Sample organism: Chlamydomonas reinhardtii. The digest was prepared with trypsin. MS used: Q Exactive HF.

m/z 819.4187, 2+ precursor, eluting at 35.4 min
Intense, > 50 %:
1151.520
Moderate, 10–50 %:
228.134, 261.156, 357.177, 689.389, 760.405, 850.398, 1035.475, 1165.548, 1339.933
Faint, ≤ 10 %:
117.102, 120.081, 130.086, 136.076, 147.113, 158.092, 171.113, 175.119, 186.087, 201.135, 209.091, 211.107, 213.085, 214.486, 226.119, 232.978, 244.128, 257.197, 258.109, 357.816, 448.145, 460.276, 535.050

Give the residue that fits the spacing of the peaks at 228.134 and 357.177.
Delta = 129.043; match: glutamate (E) (residue mass 129.043).

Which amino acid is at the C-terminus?
Lysine (K).

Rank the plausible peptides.
VQEVQHEWDLLNK
P(correct): 99%

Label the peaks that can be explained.
- y1-NH3, 130.09
- y1, 147.11
- b2-NH3, 211.11
- b2, 228.13
- y2-NH3, 244.13
- internal-QE, 258.11
- y2, 261.16
- b3, 357.18
- b7, 850.40
- b9, 1151.52

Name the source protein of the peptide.
Histidine kinase/HSP90-like ATPase domain-containing protein (CHLRE_09g386750v5, A8J1U1), residues 253 to 265.

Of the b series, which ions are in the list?
b2, b3, b7 and b9.

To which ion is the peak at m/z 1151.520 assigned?
Ion b9 is the peak at m/z 1151.520: the first 9 residues (VQEVQHEWD), charge 1+.

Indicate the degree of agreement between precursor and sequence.
Calculation gives m/z 819.4177, hence an error of +1.2 ppm.